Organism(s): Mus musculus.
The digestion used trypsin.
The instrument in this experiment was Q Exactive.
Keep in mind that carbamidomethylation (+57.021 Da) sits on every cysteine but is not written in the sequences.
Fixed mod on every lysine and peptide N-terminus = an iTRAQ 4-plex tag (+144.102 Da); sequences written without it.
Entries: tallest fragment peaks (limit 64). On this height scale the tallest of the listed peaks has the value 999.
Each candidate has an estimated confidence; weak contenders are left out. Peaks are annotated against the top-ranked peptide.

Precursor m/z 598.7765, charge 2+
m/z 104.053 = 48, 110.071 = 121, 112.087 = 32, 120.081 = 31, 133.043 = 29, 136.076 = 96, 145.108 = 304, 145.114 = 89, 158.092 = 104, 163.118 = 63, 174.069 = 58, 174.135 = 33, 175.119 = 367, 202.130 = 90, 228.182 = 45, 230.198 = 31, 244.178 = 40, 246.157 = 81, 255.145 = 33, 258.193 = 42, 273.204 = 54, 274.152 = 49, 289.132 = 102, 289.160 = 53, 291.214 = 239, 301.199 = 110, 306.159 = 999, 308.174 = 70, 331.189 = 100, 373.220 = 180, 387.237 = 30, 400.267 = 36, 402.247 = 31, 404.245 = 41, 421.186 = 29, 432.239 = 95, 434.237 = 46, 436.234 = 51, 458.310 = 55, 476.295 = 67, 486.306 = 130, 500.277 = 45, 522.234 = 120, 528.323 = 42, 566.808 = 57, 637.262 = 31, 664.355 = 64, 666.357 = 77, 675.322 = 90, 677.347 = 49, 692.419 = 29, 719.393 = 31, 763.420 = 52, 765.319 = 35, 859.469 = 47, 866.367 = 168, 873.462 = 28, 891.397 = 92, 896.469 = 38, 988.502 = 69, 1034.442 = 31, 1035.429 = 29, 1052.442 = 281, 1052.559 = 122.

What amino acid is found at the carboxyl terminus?
Arginine, i.e. R.

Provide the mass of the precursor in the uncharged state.
1195.538 Da = 2 × (m/z − 1.00728).

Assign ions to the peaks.
- 175.119: y(1)+ +R
- 306.159: y(2)+ +M
- 421.186: y(3)+ +D
- 522.234: y(4)+ +T
- 637.262: y(5)+ +D
- 765.319: y(6)+ +Q
- 866.367: y(7)+ +T
- 331.189: b(1)+ +W
- 432.239: b(2)+ +T
- 675.322: b(4)+ +QD
- 891.397: b(6)+ +TD
- 158.092: y(1)-NH3+
- 289.132: y(2)-NH3+
- 404.245: a(2)+
- 104.053: immonium M
- 112.087: immonium R-NH3
- 145.108: intact tag

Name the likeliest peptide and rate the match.
WTQDTDMR [0.99]

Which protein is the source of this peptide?
Beta-glucuronidase (Gusb, P12265), residues 111 to 118.

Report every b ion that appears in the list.
b1, b2, b4 and b6.

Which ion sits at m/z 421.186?
It is y(3)+ at m/z 421.186: the last 3 residues (DMR), charge 1+.